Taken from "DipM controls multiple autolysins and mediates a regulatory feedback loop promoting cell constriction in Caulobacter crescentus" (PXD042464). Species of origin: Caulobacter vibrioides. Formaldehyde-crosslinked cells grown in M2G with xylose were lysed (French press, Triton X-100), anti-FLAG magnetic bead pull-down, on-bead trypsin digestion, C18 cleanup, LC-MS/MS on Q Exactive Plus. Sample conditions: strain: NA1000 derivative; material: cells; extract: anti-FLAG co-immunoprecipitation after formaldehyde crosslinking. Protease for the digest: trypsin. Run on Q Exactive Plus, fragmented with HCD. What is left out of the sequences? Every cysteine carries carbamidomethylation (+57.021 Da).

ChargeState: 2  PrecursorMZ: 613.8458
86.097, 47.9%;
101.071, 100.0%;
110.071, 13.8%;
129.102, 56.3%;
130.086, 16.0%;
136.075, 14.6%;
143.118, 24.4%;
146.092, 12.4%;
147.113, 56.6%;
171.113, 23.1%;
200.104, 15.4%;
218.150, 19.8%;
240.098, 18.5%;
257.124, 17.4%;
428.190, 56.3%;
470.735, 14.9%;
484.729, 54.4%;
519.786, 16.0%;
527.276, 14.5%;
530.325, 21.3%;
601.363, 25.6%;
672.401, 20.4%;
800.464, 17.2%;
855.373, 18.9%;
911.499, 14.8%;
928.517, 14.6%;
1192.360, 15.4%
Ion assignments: immonium L/I 86.10, immonium Q 101.07, y1-H2O 129.10, y1-NH3 130.09, a2 143.12, y1 147.11, b2 171.11, internal AQ 200.10, y2 218.15, internal QQ 257.12, y6 530.33, y7 601.36, y8 672.40, y9 800.46, y10-NH3 911.50, y10 928.52
Candidate: VAQQQAAGAALAK
Conf.: almost certain, 99%
PTMs: none | Calculated mass: 1225.6779 Da | Intensity explained: 66% | Protein's organism: Caulobacter vibrioides | Observed mass: 1225.677 Da | Residues whose order the peaks leave open: V1-A2, G8-L11